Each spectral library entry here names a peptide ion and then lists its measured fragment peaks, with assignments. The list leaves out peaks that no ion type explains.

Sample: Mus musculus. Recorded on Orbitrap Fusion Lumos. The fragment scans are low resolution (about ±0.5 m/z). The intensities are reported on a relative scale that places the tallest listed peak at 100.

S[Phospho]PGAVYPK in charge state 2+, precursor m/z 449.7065
129.11	87 = y1-H2O
136.10	51 = imm. Y
147.10	73 = y1
167.12	36 = b2-H3PO4
224.17	52 = b3-H3PO4
226.16	30 = y2-H2O
244.17	100 = y2
265.13	16 = b2
295.16	25 = b4-H3PO4
366.32	41 = y7++
394.25	18 = b5-H3PO4
407.20	40 = y3
557.25	28 = b6-H3PO4
577.36	18 = y5
634.33	25 = y6
Probability: 0.99